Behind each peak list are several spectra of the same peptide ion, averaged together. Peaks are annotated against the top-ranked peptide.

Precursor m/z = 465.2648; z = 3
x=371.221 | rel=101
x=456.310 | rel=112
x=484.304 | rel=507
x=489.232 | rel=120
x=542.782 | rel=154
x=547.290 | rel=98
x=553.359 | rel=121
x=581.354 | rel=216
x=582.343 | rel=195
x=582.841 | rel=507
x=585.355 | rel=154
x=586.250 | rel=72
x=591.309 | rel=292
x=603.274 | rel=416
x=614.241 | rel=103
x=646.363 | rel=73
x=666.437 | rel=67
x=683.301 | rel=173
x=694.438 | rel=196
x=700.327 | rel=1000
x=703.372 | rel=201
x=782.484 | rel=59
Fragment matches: y_4 (489.232), y_5 +N (603.274), y_6 +P (700.327), b_3 +KIE (371.221), b_4 +I (484.304), b_5 +P (581.354), b_6 +L (694.438), y_5-NH3 (586.250), y_6-NH3 (683.301), a_4 (456.310), a_5 (553.359), a_6 (666.437)
Best hit: KIEIPLPNEQGR, probability 99%
Elemental formula: C61H104N18O19
Explained intensity: 63%
Stretches of unproven order: K1-E3, E9-R12

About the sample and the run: The material is from Zea mays. Ions fragmented via CID.